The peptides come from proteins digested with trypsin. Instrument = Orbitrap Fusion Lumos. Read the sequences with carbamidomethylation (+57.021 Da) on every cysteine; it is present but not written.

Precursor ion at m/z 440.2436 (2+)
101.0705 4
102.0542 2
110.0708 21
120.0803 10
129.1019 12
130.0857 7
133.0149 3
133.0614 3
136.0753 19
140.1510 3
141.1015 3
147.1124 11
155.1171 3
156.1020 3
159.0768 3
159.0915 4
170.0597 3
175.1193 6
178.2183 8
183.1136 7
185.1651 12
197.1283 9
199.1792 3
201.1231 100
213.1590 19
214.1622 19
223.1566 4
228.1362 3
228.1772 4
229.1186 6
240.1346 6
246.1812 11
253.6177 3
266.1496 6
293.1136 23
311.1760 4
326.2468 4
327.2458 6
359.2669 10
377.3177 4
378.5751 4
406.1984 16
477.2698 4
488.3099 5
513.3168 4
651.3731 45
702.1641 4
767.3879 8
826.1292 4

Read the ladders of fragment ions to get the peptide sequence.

Given a precursor m/z of 440.2436 and a charge of 2+, the neutral mass equals 878.473 Da.

Stepping through the y ions from the C-terminus, beginning from water plus a proton (19.018):
y1 147.1124: +128.0946 = K
y2 246.1812: +99.0688 = V
y3 359.2669: +113.0857 = L/I
y4 488.3099: +129.0430 = E
y5 651.3731: +163.0632 = Y
From the last y ion to the intact peptide (MH+): 228.11 = a gap consistent with D + L/I, or E + V, or M + P

Reading, N- to C-terminus: [228.11 Da]YELVK (unresolved stretches are given as masses). Leu and Ile weigh the same, so both are written L.

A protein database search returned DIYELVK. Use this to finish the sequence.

Gap 228.11 -> DI (228.111)
Total: 878.475 Da calculated, 878.473 Da from the precursor.

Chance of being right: 0.99
Assigned peaks:
mz,ion
102.0542,immonium E
129.1019,y1-H2O
130.0857,y1-NH3
136.0753,immonium Y
147.1124,y1
185.1651,internal LV-CO
201.1231,a2
213.1590,internal LV
229.1186,b2
246.1812,y2
293.1136,internal YE
359.2669,y3
406.1984,internal IYE
488.3099,y4
651.3731,y5